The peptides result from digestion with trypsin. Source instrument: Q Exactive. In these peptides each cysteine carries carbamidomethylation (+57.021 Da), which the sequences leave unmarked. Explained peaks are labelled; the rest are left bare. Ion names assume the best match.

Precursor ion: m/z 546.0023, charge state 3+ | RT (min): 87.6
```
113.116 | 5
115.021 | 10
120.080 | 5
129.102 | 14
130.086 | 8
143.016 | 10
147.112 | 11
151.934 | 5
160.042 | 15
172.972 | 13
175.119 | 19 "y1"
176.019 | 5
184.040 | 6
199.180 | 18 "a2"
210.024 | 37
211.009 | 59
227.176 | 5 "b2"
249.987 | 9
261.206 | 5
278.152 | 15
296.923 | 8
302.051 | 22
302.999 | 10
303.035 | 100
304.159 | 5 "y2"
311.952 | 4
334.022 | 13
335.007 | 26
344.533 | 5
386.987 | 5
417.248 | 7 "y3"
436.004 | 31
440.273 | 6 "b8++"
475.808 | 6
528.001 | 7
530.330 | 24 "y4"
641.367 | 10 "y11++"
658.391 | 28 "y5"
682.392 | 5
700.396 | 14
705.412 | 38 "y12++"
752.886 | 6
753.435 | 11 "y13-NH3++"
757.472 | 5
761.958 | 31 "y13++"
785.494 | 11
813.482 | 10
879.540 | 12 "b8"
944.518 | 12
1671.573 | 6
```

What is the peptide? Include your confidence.
ILKRPAEAVQLLER [near certain, 99%]

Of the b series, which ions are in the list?
b2 and b8.